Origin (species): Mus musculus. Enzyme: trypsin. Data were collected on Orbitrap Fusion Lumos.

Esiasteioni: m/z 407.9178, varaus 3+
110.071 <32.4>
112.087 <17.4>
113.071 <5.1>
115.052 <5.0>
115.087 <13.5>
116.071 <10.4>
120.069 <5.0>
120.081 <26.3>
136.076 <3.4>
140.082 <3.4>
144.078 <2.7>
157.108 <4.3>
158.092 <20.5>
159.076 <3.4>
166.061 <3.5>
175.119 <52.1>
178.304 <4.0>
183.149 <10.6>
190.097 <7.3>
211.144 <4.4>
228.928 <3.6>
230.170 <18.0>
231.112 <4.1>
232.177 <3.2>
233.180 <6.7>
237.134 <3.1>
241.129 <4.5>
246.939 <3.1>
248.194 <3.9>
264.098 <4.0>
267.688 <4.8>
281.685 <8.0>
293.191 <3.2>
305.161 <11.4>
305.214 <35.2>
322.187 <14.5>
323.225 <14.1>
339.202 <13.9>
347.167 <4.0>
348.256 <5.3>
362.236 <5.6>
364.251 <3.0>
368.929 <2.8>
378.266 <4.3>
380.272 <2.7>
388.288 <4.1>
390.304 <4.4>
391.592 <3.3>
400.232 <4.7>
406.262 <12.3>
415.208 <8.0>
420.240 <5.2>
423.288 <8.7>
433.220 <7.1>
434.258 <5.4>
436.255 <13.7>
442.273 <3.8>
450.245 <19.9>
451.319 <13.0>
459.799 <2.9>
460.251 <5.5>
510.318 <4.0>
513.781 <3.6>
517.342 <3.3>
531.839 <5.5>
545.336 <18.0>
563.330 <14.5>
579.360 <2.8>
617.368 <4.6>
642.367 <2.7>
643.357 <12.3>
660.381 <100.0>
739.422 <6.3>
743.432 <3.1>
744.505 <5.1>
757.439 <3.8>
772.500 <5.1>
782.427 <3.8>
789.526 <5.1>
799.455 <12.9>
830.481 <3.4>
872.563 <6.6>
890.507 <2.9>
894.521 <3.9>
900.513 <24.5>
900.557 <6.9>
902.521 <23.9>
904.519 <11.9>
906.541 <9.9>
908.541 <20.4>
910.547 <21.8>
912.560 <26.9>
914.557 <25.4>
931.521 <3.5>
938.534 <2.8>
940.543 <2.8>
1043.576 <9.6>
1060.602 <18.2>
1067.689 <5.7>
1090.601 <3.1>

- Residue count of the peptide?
  Its length is 7 residues.

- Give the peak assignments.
  175.12 = y1 +R, 322.19 = y2 +F, 450.25 = y3 +Q, 563.33 = y4 +L, 660.38 = y5 +P, 406.26 = b1 +(+304.21)-T, 281.69 = b2 2+ +R, 772.50 = b4 +PL, 900.56 = b5 +Q, 157.11 = y1-H2O, 158.09 = y1-NH3, 305.16 = y2-NH3, 433.22 = y3-NH3, 643.36 = y5-NH3, 799.46 = y6-NH3, 400.23 = y6-NH3 2+, 545.34 = b2-NH3, 442.27 = b5-NH3 2+, 378.27 = a1, 744.51 = a4, 872.56 = a5, 339.20 = internal PLQ, 112.09 = imm. R-NH3, 120.08 = imm. F, 305.21 = tag ion

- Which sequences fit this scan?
  * (+304.21)-TRPLQFR (prob. 0.99)

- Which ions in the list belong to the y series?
  y1, y2, y3, y4 and y5.

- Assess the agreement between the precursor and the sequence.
  The error is +0.1 ppm, given a calculated m/z of 407.9178.

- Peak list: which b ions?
  b1, b2, b4 and b5.